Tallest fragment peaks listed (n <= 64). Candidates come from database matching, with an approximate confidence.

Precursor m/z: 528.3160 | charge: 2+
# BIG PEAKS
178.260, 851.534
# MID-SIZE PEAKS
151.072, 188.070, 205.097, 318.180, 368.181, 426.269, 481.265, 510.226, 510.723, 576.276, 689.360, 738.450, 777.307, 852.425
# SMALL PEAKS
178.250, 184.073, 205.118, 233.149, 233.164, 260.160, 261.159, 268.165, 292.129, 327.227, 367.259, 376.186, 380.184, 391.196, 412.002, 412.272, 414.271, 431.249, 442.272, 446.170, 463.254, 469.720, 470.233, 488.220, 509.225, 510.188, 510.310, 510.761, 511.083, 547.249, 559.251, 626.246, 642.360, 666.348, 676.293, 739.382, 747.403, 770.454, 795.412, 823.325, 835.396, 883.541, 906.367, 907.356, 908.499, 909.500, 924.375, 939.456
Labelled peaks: 205.097 y(1) +W, 318.180 y(2) +L, 642.360 y(5) +NPI, 770.454 y(6) +K, 883.541 y(7) +L, 442.272 y(7)^2, 414.271 b(4), 738.450 b(7) +NPI, 851.534 b(8) +L, 426.269 b(8)^2, 510.310 y(4)-H2O, 268.165 b(3)-H2O
Putative peptide: ATLKNPILW
Conf.: very strong, 99%
Precursor error: -0.1 ppm
Explained intensity: 37%
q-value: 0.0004
From protein: Dolichyl-diphosphooligosaccharide--protein glycosyltransferase subunit 2 (RPN2, P04844)
Neutral mass: 1054.617 Da
Residues the ladder does not order: A1-T2, N5-I7
Looks chimeric with: FLDGNEM[+15.9949]TL (2+), giving 233.149 y(2), 261.159 b(2), 376.186 b(3), 380.184 y(3), 509.225 y(4), 547.249 b(5), 676.293 b(6), 823.325 b(7), 924.375 b(8)

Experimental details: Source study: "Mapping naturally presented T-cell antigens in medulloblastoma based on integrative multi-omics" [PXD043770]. Species of origin: Homo sapiens. Sample details: material: brain tumor tissue; clinical group: medulloblastoma; extract: HLA class I immunoprecipitation (W6/32). No protease step here; the peptides were measured undigested. These are CID spectra acquired on Orbitrap Fusion Lumos.